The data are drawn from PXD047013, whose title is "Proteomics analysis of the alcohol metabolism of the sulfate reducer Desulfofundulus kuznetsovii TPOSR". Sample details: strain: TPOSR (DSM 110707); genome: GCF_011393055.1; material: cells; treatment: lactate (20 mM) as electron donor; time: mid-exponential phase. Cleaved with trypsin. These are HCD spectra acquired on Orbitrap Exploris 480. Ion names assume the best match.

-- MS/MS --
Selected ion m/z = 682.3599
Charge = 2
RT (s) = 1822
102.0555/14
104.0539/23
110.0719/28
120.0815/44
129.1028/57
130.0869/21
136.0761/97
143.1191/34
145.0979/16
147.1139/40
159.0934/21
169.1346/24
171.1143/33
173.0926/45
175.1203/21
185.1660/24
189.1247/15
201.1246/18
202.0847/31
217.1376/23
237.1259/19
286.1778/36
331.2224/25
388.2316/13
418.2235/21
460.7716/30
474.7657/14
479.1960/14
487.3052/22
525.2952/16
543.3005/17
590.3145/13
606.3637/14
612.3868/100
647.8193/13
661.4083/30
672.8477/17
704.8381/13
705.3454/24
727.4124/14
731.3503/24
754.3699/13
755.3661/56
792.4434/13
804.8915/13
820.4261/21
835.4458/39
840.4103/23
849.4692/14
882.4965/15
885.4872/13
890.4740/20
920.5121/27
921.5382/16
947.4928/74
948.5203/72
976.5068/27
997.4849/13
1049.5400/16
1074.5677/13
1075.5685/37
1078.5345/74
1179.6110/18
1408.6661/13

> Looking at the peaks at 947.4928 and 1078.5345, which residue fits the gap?
Delta = 131.0417; match: methionine (M) (residue mass 131.0405).

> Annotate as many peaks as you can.
imm. M 104.0539, imm. Y 136.0761, a(2) 145.0979, b(2) 173.0926, y(1) 175.1203, b(3) 286.1778, y(6) 612.3868, y(7) 727.4124, y(8) 890.4740, y(9) 947.4928, y(10) 1078.5345

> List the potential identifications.
TAIMGYDPIVGAR, probability 0.99

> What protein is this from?
Type I phosphodiesterase / nucleotide pyrophosphatase (SAMN02745219_02527, A0A1M6J6Q6, Desulfofundulus thermosubterraneus), residues 508 to 520.

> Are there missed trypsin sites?
Missed sites: 0.

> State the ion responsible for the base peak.
The peak at m/z 612.3868 is y(6): the last 6 residues (PIVGAR), charge 1+.

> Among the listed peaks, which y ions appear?
y1, y6, y7, y8, y9 and y10.